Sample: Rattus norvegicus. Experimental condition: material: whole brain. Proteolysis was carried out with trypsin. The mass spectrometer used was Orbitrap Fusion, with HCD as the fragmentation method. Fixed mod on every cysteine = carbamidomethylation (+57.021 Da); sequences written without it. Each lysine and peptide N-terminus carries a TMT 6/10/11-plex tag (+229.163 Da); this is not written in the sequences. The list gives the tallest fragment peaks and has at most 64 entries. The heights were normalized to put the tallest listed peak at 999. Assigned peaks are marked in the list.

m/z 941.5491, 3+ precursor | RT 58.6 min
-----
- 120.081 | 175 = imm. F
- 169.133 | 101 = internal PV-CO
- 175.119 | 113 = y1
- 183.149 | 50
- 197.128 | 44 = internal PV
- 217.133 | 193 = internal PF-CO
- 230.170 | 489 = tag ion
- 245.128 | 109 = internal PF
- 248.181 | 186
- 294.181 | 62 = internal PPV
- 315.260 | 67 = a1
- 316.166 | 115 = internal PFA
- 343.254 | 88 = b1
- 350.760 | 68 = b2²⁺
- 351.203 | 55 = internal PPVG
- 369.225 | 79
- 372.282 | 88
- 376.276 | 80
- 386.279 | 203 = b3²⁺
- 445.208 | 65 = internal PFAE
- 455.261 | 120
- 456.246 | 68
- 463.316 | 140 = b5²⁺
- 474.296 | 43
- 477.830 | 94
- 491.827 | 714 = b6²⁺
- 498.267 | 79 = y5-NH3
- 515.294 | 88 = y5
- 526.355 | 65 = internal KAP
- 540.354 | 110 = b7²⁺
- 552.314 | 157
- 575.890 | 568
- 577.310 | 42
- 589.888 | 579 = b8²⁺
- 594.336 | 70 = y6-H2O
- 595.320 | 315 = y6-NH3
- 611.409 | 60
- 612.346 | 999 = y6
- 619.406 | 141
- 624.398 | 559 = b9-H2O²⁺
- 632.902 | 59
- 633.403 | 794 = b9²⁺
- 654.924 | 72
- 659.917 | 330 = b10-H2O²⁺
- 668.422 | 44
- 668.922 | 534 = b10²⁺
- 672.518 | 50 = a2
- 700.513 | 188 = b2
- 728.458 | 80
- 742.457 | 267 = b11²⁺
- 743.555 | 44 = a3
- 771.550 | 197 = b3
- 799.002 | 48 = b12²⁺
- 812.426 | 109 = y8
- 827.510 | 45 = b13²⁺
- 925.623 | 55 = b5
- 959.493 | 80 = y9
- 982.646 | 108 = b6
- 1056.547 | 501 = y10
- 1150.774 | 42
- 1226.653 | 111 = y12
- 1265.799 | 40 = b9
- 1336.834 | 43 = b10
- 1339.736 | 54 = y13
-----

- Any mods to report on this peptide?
  No, nothing to report.

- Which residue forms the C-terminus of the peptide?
  That is arginine (R).

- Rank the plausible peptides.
  LKAPGGPVSAFLGIPFAEPPVGSR
Assignment confidence: confident

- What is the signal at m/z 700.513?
  That peak, m/z 700.513, is b2: the first 2 residues (LK), charge 1+.

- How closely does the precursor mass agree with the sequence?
  The mass error is -0.2 ppm, as the calculated m/z is 941.5493.

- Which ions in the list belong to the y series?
  y1, y5, y6, y8, y9, y10, y12 and y13.

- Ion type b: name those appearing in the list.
  b1, b2, b3, b5, b6, b7, b8, b9, b10, b11, b12 and b13.